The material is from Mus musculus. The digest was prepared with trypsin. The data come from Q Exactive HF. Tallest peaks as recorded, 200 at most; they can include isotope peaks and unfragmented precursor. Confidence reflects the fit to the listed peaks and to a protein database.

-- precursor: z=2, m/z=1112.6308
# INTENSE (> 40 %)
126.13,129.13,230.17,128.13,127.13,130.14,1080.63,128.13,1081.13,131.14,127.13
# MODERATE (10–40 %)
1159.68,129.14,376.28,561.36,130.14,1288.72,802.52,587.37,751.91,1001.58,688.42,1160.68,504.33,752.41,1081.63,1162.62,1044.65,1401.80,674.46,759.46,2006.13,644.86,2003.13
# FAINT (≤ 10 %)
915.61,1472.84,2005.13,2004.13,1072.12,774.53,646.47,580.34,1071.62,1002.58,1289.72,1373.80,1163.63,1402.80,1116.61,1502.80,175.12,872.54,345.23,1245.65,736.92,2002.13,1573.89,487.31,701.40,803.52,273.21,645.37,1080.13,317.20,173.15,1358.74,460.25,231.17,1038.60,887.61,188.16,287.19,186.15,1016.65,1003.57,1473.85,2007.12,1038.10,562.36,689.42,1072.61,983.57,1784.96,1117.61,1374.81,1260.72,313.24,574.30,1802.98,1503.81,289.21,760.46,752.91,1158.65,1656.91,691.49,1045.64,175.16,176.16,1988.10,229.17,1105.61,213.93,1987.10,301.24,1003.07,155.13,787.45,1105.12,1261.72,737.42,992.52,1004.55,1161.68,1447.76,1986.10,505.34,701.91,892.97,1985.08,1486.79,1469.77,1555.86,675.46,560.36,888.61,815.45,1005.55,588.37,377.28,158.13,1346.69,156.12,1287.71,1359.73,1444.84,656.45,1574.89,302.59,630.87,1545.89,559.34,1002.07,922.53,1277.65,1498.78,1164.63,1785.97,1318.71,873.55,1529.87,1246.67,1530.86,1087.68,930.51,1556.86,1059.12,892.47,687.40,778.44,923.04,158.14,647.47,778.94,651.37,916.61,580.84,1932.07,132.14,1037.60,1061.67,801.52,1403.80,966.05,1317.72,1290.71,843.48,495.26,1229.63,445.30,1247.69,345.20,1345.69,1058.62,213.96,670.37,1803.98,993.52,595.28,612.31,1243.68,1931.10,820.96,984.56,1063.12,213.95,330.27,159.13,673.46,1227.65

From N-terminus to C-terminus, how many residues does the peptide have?
The peptide is 13 residues long.

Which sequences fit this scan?
[TMT6plex]-SK[TMT6plex]QLEDELATM[Oxidation]QK[TMT6plex] 99%

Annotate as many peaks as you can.
376.28 y1 | 504.33 y2 | 651.37 y3 | 317.20 b1 | 674.46 b2 | 802.52 b3 | 915.61 b4 | 1044.65 b5 | 1159.68 b6 | 580.34 b6^2+ | 1288.72 b7 | 644.86 b7^2+ | 1401.80 b8 | 701.40 b8^2+ | 1472.84 b9 | 736.92 b9^2+ | 1573.89 b10 | 787.45 b10^2+ | 487.31 y2-NH3 | 587.37 y3-CH4SO | 688.42 y4-CH4SO | 759.46 y5-CH4SO | 872.54 y6-CH4SO | 1001.58 y7-CH4SO | 1116.61 y8-CH4SO | 1245.65 y9-CH4SO | 1358.74 y10-CH4SO | 1486.79 y11-CH4SO | 656.45 b2-H2O | 778.44 b10-H2O^2+ | 1656.91 b11-CH4SO | 289.21 a1 | 646.47 a2 | 774.53 a3 | 887.61 a4 | 1016.65 a5 | 1260.72 a7 | 1373.80 a8 | 1444.84 a9 | 1545.89 a10 | 1080.63 prec-CH4SO^2+ | 230.17 cleaved tag | 126.13 reporter | 127.13 reporter | 127.13 reporter | 128.13 reporter | 128.13 reporter | 129.13 reporter | 129.14 reporter | 130.14 reporter | 130.14 reporter | 131.14 reporter | 132.14 reporter 13C | 231.17 cleaved tag 13C | 377.28 y1 13C | 505.34 y2 13C | 580.84 b6^2+ 13C | 588.37 y3-CH4SO 13C | 645.37 b7^2+ 13C | 647.47 a2 13C | 675.46 b2 13C | 689.42 y4-CH4SO 13C | 701.91 b8^2+ 13C | 737.42 b9^2+ 13C | 760.46 y5-CH4SO 13C | 778.94 b10-H2O^2+ 13C | 803.52 b3 13C | 873.55 y6-CH4SO 13C | 888.61 a4 13C | 916.61 b4 13C | 1045.64 b5 13C | 1081.13 prec-CH4SO^2+ 13C | 1081.63 prec-CH4SO^2+ 13C2 | 1117.61 y8-CH4SO 13C | 1160.68 b6 13C | 1161.68 b6 13C2 | 1246.67 y9-CH4SO 13C | 1261.72 a7 13C | 1289.72 b7 13C | 1290.71 b7 13C2 | 1359.73 y10-CH4SO 13C | 1374.81 a8 13C | 1402.80 b8 13C | 1403.80 b8 13C2 | 1473.85 b9 13C | 1574.89 b10 13C

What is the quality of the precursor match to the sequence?
m/z (calc) = 1112.6267; error = +3.7 ppm.

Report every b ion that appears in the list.
b1, b2, b3, b4, b5, b6, b7, b8, b9 and b10.

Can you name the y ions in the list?
y1, y2 and y3.